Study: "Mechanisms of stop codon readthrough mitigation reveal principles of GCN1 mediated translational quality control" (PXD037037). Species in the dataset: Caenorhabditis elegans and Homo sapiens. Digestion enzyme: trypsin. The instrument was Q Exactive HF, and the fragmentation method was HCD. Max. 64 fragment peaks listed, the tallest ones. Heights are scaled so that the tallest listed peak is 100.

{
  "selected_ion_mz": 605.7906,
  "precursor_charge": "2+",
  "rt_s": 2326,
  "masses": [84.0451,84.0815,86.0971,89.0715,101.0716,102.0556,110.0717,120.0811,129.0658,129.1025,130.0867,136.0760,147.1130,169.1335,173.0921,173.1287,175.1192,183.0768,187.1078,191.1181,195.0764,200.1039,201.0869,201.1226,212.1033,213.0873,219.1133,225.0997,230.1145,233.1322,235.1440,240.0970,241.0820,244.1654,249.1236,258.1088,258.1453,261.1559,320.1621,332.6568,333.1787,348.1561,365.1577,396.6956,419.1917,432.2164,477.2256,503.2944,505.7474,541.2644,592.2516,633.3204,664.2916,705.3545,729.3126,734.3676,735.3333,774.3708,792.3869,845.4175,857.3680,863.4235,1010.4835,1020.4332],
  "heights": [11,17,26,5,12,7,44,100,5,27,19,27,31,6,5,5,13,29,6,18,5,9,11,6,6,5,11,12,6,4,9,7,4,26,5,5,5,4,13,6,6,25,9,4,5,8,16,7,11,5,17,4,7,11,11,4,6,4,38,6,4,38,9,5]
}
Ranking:
1. [Acetyl]-SAFASSDRAEK: very strong
Calculated monoisotopic mass: 1209.5626 Da; Error: +3.4 ppm; Matched intensity: 57%; Bonds covered: 7 of 10; Protein match: CPN-1 (cpn-1, G5EFB5); Position in protein: 2-12; Protein's organism: Caenorhabditis elegans; Residues whose order the peaks leave open: S6-D7, R8-E10
Marked peaks: [(147.1130, "y1"), (503.2944, "y4"), (705.3545, "y6"), (792.3869, "y7"), (396.6956, "y7²⁺"), (863.4235, "y8"), (432.2164, "y8²⁺"), (1010.4835, "y9"), (505.7474, "y9²⁺"), (541.2644, "y10²⁺"), (201.0869, "b2"), (348.1561, "b3"), (419.1917, "b4"), (129.1025, "y1-H2O"), (130.0867, "y1-NH3"), (258.1453, "y2-H2O"), (774.3708, "y7-H2O"), (845.4175, "y8-H2O"), (183.0768, "b2-H2O"), (102.0556, "a1"), (173.0921, "a2"), (320.1621, "a3"), (191.1181, "internal AF-CO"), (219.1133, "internal AF"), (84.0451, "imm(E-H2O)"), (84.0815, "imm(K-NH3)"), (120.0811, "imm(F)")]